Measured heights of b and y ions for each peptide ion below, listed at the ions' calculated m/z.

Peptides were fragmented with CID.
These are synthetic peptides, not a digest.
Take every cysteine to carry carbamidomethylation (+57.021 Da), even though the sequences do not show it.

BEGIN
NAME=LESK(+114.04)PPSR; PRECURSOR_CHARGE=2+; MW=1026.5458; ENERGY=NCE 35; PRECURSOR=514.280
(175.1190 40) (y1);
(228.6319 20) (y4^2+);
(243.1339 250) (b2);
(330.1660 100) (b3);
(349.7008 40) (y5^2+);
(359.2037 50) (y3);
(383.7083 40) (b6^2+);
(393.2169 480) (y6^2+);
(456.2565 999) (y4);
(457.7382 260) (y7^2+);
(572.3038 649) (b4);
(669.3566 20) (b5);
(698.3944 100) (y5);
(785.4265 559) (y6);
(853.4414 30) (b7);
(914.4690 40) (y7)
END

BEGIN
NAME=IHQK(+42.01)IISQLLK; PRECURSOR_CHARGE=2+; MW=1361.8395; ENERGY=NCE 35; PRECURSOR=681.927
(251.1503 310) (b2);
(260.1969 40) (y2);
(373.2809 50) (y3);
(379.2088 140) (b3);
(495.7902 60) (b8^2+);
(501.3395 60) (y4);
(549.3143 140) (b4);
(552.3322 110) (b9^2+);
(556.8555 160) (y9^2+);
(588.3715 260) (y5);
(608.8743 40) (b10^2+);
(625.3850 509) (y10^2+);
(662.3984 200) (b5);
(701.4556 230) (y6);
(775.4825 200) (b6);
(814.5397 240) (y7);
(862.5145 50) (b7);
(984.6452 330) (y8);
(990.5731 90) (b8);
(1103.6571 160) (b9);
(1112.7037 999) (y9);
(1216.7412 170) (b10)
END

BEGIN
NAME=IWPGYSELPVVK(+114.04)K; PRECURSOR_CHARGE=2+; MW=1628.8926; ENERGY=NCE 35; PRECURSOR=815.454
(300.1707 10) (b2);
(389.2507 10) (y2);
(488.3191 20) (y3);
(587.3875 20) (y4);
(617.3082 20) (b5);
(665.8719 999) (y11^2+);
(684.4403 70) (y5);
(704.3402 10) (b6);
(742.4008 10) (b12^2+);
(758.9116 120) (y12^2+);
(797.5244 100) (y6);
(926.5670 20) (y7);
(946.4669 20) (b8);
(1013.5990 20) (y8);
(1330.7366 70) (y11)
END

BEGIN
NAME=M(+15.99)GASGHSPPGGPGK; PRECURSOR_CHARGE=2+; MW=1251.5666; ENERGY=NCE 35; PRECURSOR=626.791
(205.0641 60) (b2);
(276.1013 70) (b3);
(301.1870 100) (y3);
(358.2085 60) (y4);
(363.1333 30) (b4);
(415.2299 20) (y5);
(417.2169 50) (y9^2+);
(420.1548 20) (b5);
(445.7276 10) (y10^2+);
(489.2436 60) (y11^2+);
(512.2827 190) (y6);
(524.7621 90) (y12^2+);
(525.2271 60) (b12^2+);
(553.7378 120) (b13^2+);
(557.2137 230) (b6);
(609.3355 999) (y7);
(644.2457 260) (b7);
(696.3675 360) (y8);
(741.2985 50) (b8);
(833.4265 100) (y9);
(838.3512 10) (b9);
(890.4479 120) (y10);
(895.3727 50) (b10);
(952.3942 100) (b11);
(977.4799 210) (y11);
(1048.5171 20) (y12);
(1105.5385 10) (y13);
(1106.4684 40) (b13)
END

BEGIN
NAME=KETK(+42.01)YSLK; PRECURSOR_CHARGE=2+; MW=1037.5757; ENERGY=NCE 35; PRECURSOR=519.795
(147.1128 10) (y1);
(258.1448 50) (b2);
(260.1969 50) (y2);
(340.7025 10) (y5^2+);
(347.2289 90) (y3);
(359.1925 20) (b3);
(390.2003 10) (b6^2+);
(446.7424 20) (b7^2+);
(510.2922 460) (y4);
(529.2980 30) (b4);
(680.3978 80) (y5);
(692.3614 50) (b5);
(779.3934 80) (b6);
(781.4454 639) (y6);
(892.4775 430) (b7);
(910.4880 999) (y7)
END

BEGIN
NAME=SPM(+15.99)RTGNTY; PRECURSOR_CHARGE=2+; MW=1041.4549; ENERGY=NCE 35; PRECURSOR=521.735
(182.0812 272) (y1);
(185.0921 91) (b2);
(283.1288 590) (y2);
(397.1718 45) (y3);
(429.6924 182) (y7^2+);
(431.1978 863) (b8^2+);
(454.1932 91) (y4);
(478.2187 999) (y8^2+);
(488.2286 363) (b4);
(555.2409 182) (y5);
(589.2762 227) (b5);
(646.2977 272) (b6);
(711.3420 272) (y6);
(760.3406 726) (b7);
(858.3774 272) (y7);
(861.3883 272) (b8)
END

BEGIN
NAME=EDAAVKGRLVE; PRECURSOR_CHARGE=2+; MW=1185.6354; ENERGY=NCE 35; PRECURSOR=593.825
(245.0768 40) (b2);
(247.1288 20) (y2);
(316.1139 90) (b3);
(351.2189 40) (y6^2+);
(387.1510 110) (b4);
(400.7531 50) (y7^2+);
(414.2221 30) (b8^2+);
(436.2716 100) (y8^2+);
(470.7642 90) (b9^2+);
(471.7902 999) (y9^2+);
(486.2195 120) (b5);
(516.3140 40) (y4);
(520.2984 410) (b10^2+);
(529.3036 230) (y10^2+);
(573.3355 470) (y5);
(614.3144 10) (b6);
(671.3359 20) (b7);
(701.4304 509) (y6);
(800.4988 210) (y7);
(827.4370 30) (b8);
(871.5359 60) (y8);
(940.5211 40) (b9);
(942.5731 40) (y9);
(1039.5895 40) (b10)
END

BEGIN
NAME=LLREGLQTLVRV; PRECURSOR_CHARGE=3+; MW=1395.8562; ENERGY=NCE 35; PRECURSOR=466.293
(187.1315 38) (y3^2+);
(227.1754 77) (b2);
(274.1874 192) (y2);
(285.1739 38) (b5^2+);
(294.1974 115) (y5^2+);
(341.7159 115) (b6^2+);
(358.2267 192) (y6^2+);
(373.2558 999) (y3);
(383.2765 192) (b3);
(405.7452 845) (b7^2+);
(414.7687 38) (y7^2+);
(443.2794 192) (y8^2+);
(456.2691 346) (b8^2+);
(486.3398 461) (y4);
(512.8111 500) (b9^2+);
(562.3453 154) (b10^2+);
(569.3406 154) (b5);
(585.8513 538) (y10^2+);
(587.3875 999) (y5);
(640.3959 538) (b11^2+);
(642.3933 154) (y11^2+);
(682.4246 307) (b6);
(715.4461 77) (y6);
(810.4832 115) (b7);
(911.5309 38) (b8)
END

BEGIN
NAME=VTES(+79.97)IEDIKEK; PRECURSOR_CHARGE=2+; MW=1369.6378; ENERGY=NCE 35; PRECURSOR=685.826
(201.1234 40) (b2);
(276.1554 300) (y2);
(316.6843 50) (y5^2+);
(330.1660 60) (b3);
(381.2056 70) (y6^2+);
(404.2504 969) (y3);
(497.1643 460) (b4);
(517.3344 869) (y4);
(521.2468 460) (y8^2+);
(548.2521 100) (b9^2+);
(585.7681 709) (y9^2+);
(610.2484 230) (b5);
(612.7734 230) (b10^2+);
(632.3614 859) (y5);
(739.2910 80) (b6);
(761.4039 999) (y6);
(854.3179 460) (b7);
(874.4880 450) (y7);
(967.4020 160) (b8);
(1041.4863 160) (y8);
(1095.4969 60) (b9);
(1170.5289 60) (y9);
(1224.5396 120) (b10);
(1271.5767 50) (y10)
END

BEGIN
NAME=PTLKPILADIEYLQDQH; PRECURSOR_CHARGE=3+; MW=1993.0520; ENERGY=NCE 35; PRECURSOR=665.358
(284.1353 40) (y2);
(312.1918 20) (b3);
(320.6561 20) (y5^2+);
(382.2574 50) (b7^2+);
(399.1623 320) (y3);
(402.1878 100) (y6^2+);
(417.7760 50) (b8^2+);
(440.2867 60) (b4);
(466.7090 70) (y7^2+);
(475.2895 280) (b9^2+);
(523.2511 110) (y8^2+);
(527.2208 460) (y4);
(531.8315 559) (b10^2+);
(537.3395 30) (b5);
(580.7646 20) (y9^2+);
(596.3528 999) (b11^2+);
(616.2831 40) (y10^2+);
(640.3049 470) (y5);
(650.4236 60) (b6);
(677.8845 470) (b12^2+);
(729.3672 10) (y12^2+);
(734.4265 460) (b13^2+);
(763.5076 90) (b7);
(777.8936 20) (y13^2+);
(798.4558 639) (b14^2+);
(803.3682 619) (y6);
(834.5447 120) (b8);
(855.9693 230) (b15^2+);
(898.4831 60) (y15^2+);
(919.9985 90) (b16^2+);
(932.4108 380) (y7);
(949.0069 10) (y16^2+);
(949.5717 210) (b9);
(1045.4949 40) (y8);
(1062.6558 80) (b10);
(1160.5219 20) (y9);
(1191.6984 70) (b11);
(1354.7617 10) (b12)
END

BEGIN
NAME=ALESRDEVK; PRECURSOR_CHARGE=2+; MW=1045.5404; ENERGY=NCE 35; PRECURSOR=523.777
(185.1284 120) (b2);
(245.6290 10) (y4^2+);
(246.1812 350) (y2);
(279.1557 10) (b5^2+);
(314.1711 50) (b3);
(367.1956 190) (y6^2+);
(375.2238 260) (y3);
(401.2031 40) (b4);
(431.7169 330) (y7^2+);
(450.7247 30) (b8^2+);
(488.2589 310) (y8^2+);
(490.2508 70) (y4);
(557.3042 50) (b5);
(646.3519 400) (y5);
(672.3311 629) (b6);
(733.3839 300) (y6);
(801.3737 929) (b7);
(862.4265 360) (y7);
(900.4421 999) (b8)
END